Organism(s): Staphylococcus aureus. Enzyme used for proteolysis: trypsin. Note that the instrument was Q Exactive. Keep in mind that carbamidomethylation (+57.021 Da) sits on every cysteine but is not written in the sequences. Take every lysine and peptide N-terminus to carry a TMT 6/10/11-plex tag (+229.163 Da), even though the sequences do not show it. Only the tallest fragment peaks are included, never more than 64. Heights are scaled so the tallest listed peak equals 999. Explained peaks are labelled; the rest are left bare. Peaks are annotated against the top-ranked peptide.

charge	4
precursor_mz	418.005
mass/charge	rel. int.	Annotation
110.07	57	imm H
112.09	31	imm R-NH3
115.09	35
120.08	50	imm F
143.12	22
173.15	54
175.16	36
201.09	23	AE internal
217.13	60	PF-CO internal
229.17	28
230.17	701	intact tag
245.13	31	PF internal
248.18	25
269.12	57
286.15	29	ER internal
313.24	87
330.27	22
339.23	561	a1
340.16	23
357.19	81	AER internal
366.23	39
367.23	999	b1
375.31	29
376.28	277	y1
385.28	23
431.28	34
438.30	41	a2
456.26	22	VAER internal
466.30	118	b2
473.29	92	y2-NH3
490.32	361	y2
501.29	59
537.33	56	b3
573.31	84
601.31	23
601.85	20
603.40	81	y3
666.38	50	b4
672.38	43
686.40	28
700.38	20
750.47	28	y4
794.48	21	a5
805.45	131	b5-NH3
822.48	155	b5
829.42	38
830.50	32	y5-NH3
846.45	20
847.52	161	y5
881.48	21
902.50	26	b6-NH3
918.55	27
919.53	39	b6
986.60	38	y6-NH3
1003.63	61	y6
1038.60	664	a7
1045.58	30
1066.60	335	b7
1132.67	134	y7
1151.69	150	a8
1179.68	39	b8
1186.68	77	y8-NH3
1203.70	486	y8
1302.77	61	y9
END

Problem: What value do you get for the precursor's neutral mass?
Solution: With 1.00728 as the proton mass, (m/z − 1.00728) × 4 = 1667.991 Da.

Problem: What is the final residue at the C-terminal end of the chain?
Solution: Lysine, written K.

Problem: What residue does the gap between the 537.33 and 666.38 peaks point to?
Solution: The spacing of 129.05 matches glutamate (E), whose residue mass is 129.04.

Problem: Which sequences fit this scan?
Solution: HVAERPFLNK (0.99)

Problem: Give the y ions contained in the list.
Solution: y1, y2, y3, y4, y5, y6, y7, y8 and y9.